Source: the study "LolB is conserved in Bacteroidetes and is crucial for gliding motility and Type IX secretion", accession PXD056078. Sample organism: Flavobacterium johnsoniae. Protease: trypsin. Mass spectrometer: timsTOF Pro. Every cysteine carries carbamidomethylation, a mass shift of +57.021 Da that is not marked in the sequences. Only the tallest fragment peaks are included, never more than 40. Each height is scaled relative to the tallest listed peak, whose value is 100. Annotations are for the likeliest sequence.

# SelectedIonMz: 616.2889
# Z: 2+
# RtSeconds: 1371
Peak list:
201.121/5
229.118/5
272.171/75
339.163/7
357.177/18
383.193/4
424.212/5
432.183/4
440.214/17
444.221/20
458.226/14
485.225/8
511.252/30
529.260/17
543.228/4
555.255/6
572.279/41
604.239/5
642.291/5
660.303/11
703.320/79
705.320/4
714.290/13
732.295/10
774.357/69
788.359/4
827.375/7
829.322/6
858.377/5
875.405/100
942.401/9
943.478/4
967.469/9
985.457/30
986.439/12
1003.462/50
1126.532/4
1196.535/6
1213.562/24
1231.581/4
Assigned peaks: 201.12 = a2; 229.12 = b2; 272.17 = y2; 339.16 = b3-18; 357.18 = b3; 440.21 = b4-18; 444.22 = y4; 458.23 = b4; 511.25 = b5-18; 529.26 = b5; 555.26 = y5-17; 572.28 = y5; 642.29 = b6-18; 660.30 = b6; 703.32 = y6; 774.36 = y7; 788.36 = b7; 827.38 = b8-18; 858.38 = y8-17; 875.41 = y8; 942.40 = b9-18; 985.46 = y9-18; 986.44 = y9-17; 1003.46 = y9; 1231.58 = prec
Sequence: DLQTAMQGDPR
Match confidence: 0.99
Runners-up: none found
Modifications: none
Elemental formula: C49H82N16O19S
Calculated monoisotopic mass: 1230.5663 Da
Share of listed intensity explained: 85%
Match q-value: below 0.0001
Source protein: Starch-binding associating with outer membrane (SAMN05444388_101373, A0A1M5GES7)
Protein positions: 337-347
Residues whose order the peaks leave open: D1-L2, G8-D9, P10-R11